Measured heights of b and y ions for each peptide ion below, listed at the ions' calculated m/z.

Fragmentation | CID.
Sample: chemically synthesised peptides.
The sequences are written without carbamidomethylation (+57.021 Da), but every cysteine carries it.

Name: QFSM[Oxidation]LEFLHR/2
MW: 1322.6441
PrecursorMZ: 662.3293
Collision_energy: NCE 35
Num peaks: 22
276.1343 15 b2+
312.1779 54 y2+
351.1901 8 y5++
363.1663 9 b3+
407.7321 21 y6++
425.2619 50 y3+
481.2498 10 y7++
510.2017 23 b4+
524.7659 57 y8++
572.3303 100 y4+
575.2735 39 b9++
598.3000 72 y9++
623.2858 40 b5+
701.3729 51 y5+
752.3284 24 b6+
814.4570 40 y6+
899.3968 14 b7+
961.4924 16 y7+
1012.4808 17 b8+
1048.5244 60 y8+
1149.5398 44 b9+
1195.5929 17 y9+

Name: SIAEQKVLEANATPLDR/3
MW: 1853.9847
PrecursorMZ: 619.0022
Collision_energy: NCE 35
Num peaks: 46
175.1190 2 y1+
201.1234 9 b2+
202.1186 1 y3++
250.6450 8 y4++
272.1605 6 b3+
290.1459 2 y2+
301.1689 3 y5++
329.1819 2 b6++
378.7162 1 b7++
393.7089 4 y7++
401.2031 4 b4+
403.2299 3 y3+
429.2274 6 y8++
435.2582 6 b8++
493.7487 6 y9++
499.7795 9 b9++
500.2827 93 y4+
529.2617 8 b5+
535.2980 33 b10++
550.2908 6 y10++
592.3195 43 b11++
599.8250 4 y11++
601.3304 100 y5+
627.8381 49 b12++
657.3566 3 b6+
663.8724 11 y12++
672.3675 21 y6+
678.3619 68 b13++
726.8883 3 b14++
727.9017 7 y13++
756.4250 9 b7+
783.4303 10 b15++
786.4105 29 y7+
792.4230 12 y14++
827.9416 99 y15++
840.9438 5 b16++
857.4476 5 y8+
869.5091 18 b8+
986.4902 4 y9+
998.5517 14 b9+
1069.5887 5 b10+
1099.5742 1 y10+
1183.6317 1 b11+
1254.6688 1 b12+
1326.7375 1 y12+
1355.7166 1 b13+

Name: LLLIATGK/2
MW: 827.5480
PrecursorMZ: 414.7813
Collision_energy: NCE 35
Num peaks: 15
147.1128 1 y1+
204.1343 1 y2+
227.1754 38 b2+
301.6972 2 y6++
305.1819 2 y3+
340.2595 9 b3+
358.2393 1 y7++
376.2191 8 y4+
453.3435 3 b4+
489.3031 17 y5+
524.3807 2 b5+
602.3872 100 y6+
625.4283 1 b6+
682.4498 1 b7+
715.4713 4 y7+

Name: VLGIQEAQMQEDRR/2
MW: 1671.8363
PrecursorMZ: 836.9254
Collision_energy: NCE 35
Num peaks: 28
270.1812 16 b3+
331.2201 100 y2+
383.2653 12 b4+
446.2470 14 y3+
511.3239 11 b5+
517.2458 45 y8++
575.2896 9 y4+
581.7671 13 y9++
640.3665 16 b6+
645.7964 13 y10++
702.3384 16 y11++
703.3482 15 y5+
711.4036 19 b7+
730.8492 47 y12++
749.8696 8 b13++
787.3912 52 y13++
839.4622 6 b8+
962.4473 6 y7+
970.5026 26 b9+
1033.4844 22 y8+
1098.5612 14 b10+
1162.5270 6 y9+
1227.6038 13 b11+
1290.5856 5 y10+
1342.6307 66 b12+
1403.6696 1 y11+
1460.6910 3 y12+
1498.7318 41 b13+

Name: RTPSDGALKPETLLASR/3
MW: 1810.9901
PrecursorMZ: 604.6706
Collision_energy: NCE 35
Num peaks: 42
175.1190 1 y1+
258.1561 1 b2+
262.1510 1 y2+
279.1375 1 b5++
280.1818 1 y5++
307.6483 1 b6++
333.1881 2 y3+
343.1668 1 b7++
355.2088 1 b3+
395.2269 1 y7++
399.7089 1 b8++
442.2408 1 b4+
443.7533 19 y8++
446.2722 6 y4+
507.8008 10 y9++
512.2827 3 b10++
557.2678 24 b5+
559.3562 5 y5+
564.3428 1 y10++
576.8040 3 b11++
599.8613 1 y11++
614.2892 3 b6+
627.3279 1 b12++
628.3721 20 y12++
660.4039 14 y6+
683.8699 1 b13++
685.3264 15 b7+
729.4016 1 y14++
740.4119 1 b14++
775.9305 1 b15++
777.9279 1 y15++
789.4465 5 y7+
798.4105 62 b8+
819.4465 1 b16++
828.4518 3 y16++
886.4993 100 y8+
926.5054 17 b9+
1014.5942 3 y9+
1023.5582 1 b10+
1127.6783 1 y10+
1152.6007 1 b11+
1370.7638 1 y13+

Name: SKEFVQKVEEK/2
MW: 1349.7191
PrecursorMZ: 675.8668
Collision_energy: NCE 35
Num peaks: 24
216.1343 18 b2+
276.1554 31 y2+
296.1605 1 b5++
345.1768 29 b3+
360.1898 1 b6++
380.7136 1 y6++
405.1980 16 y3+
424.2372 1 b7++
430.2478 1 y7++
492.2453 21 b4+
504.2664 44 y4+
568.3033 39 y9++
591.3137 38 b5+
632.3508 55 y10++
632.3614 55 y5+
719.3723 18 b6+
760.4199 49 y6+
847.4672 21 b7+
859.4883 60 y7+
946.5356 34 b8+
1006.5568 100 y8+
1075.5782 97 b9+
1135.5994 94 y9+
1204.6208 38 b10+

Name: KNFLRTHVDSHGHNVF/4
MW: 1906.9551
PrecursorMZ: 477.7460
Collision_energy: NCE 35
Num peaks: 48
166.0863 7 y1+
237.4505 1 y6+++
243.1452 1 b2+
252.1525 1 b4++
265.1547 1 y2+
266.4612 1 y7+++
304.8035 1 y8+++
330.2030 1 b5++
337.8263 1 y9+++
355.6721 1 y6++
371.2051 1 b9+++
379.1976 1 y3+
383.5126 1 y10+++
390.2136 1 b3+
399.1881 11 y7++
400.2158 1 b10+++
445.9021 1 b11+++
449.2563 1 b7++
456.7016 1 y8++
464.9092 1 b12+++
469.2289 6 y12+++
498.7905 1 b8++
506.2358 1 y9++
506.9235 1 y13+++
510.5955 4 b13+++
516.2565 1 y4+
548.6099 42 b14+++
556.3040 14 b9++
574.7653 1 y10++
581.6326 100 b15+++
593.9606 11 y15+++
599.8200 1 b10++
625.2891 1 y11++
659.3987 1 b5+
668.3495 1 b11++
696.8602 1 b12++
703.3396 1 y12++
710.3369 1 y6+
760.4464 1 b6+
765.3896 1 b13++
797.3689 1 y7+
822.4111 1 b14++
833.4158 1 y14++
871.9453 1 b15++
897.5054 1 b7+
912.3959 1 y8+
1011.4643 1 y9+
1111.6007 1 b9+